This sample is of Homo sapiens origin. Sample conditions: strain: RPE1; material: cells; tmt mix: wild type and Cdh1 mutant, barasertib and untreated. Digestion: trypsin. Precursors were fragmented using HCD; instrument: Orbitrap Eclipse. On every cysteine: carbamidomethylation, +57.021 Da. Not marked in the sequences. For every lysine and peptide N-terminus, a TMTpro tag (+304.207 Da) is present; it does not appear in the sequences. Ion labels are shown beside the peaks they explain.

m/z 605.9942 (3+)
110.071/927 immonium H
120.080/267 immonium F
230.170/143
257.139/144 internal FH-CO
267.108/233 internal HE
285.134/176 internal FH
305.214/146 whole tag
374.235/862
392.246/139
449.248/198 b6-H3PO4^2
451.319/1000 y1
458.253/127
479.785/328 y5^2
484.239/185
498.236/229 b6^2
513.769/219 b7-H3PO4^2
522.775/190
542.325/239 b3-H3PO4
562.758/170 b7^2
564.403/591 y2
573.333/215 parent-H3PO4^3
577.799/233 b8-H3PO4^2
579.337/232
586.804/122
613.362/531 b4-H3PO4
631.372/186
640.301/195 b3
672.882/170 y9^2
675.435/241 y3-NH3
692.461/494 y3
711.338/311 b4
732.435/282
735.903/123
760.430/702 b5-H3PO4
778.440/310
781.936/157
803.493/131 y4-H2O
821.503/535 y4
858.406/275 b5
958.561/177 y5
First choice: S[Phospho]PAAFHEQIK, very strong, 99%
PTMs: phosphorylation on S1
Calculated monoisotopic mass: 1814.9577 Da
Error: +1.7 ppm
Matched intensity: 75%
Cleavages seen: 8 of 9
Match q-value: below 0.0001
Source protein: Myocardin-related transcription factor B (MRTFB, Q9ULH7)
Protein's organism: Homo sapiens
Neutral mass: 1814.961 Da
Residues whose order the peaks leave open: P2-A3